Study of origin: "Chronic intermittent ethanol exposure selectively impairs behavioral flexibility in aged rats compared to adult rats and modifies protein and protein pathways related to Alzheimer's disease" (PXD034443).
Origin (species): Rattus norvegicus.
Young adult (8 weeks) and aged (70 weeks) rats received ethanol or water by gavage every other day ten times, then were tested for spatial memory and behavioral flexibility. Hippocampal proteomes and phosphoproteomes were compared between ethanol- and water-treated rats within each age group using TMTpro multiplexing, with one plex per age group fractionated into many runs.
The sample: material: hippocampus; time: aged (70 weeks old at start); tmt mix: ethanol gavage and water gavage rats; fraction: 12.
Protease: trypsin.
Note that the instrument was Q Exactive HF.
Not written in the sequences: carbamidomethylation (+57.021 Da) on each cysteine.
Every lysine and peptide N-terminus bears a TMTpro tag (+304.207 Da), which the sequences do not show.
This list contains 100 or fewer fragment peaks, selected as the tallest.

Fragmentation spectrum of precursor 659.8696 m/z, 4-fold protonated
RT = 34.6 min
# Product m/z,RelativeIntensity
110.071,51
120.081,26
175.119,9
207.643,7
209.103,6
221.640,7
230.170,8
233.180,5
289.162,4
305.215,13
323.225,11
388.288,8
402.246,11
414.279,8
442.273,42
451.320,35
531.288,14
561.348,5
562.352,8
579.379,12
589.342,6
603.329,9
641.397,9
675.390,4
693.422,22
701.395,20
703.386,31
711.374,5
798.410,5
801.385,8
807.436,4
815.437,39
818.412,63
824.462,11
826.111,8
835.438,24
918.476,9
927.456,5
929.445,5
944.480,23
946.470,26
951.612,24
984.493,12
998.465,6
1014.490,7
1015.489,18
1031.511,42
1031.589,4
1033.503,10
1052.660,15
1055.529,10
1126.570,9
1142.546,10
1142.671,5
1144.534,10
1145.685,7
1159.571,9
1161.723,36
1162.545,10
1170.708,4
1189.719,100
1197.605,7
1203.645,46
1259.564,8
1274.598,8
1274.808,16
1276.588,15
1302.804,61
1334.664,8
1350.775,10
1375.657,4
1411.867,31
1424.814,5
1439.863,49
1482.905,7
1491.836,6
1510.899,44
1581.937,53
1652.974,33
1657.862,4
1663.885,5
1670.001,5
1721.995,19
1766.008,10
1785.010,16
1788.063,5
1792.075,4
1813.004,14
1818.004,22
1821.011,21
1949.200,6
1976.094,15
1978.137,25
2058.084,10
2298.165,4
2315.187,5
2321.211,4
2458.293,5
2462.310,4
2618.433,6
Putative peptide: KVDTHIHAAACMNQK, near certain
Molecular formula: C95[13C]21H193N27[15N]6O31S2 | Theoretical neutral mass: 2635.4508 Da | Bond coverage: 12 of 14 | Measured neutral mass: 2635.449 Da | Order taken from the database: K1-D3
Peaks accounted for:
- y1, 451.320
- y2, 579.379
- y3, 693.422
- y4, 824.462
- y5, 984.493
- y6, 1055.529
- y7, 1126.570
- y8, 1197.605
- y9, 1334.664
- b3, 951.612
- b4, 1052.660
- b5, 1189.719
- b6, 1302.804
- b7, 1439.863
- b8, 1510.899
- b9, 1581.937
- b10, 1652.974
- b11, 1813.004
- b13, 2058.084
- y2-17, 562.352
- y4-17, 807.436
- a5, 1161.723
- a6, 1274.808
- a7, 1411.867
- a8, 1482.905
- a11, 1785.010
- imm H, 110.071
- tag ion, 305.215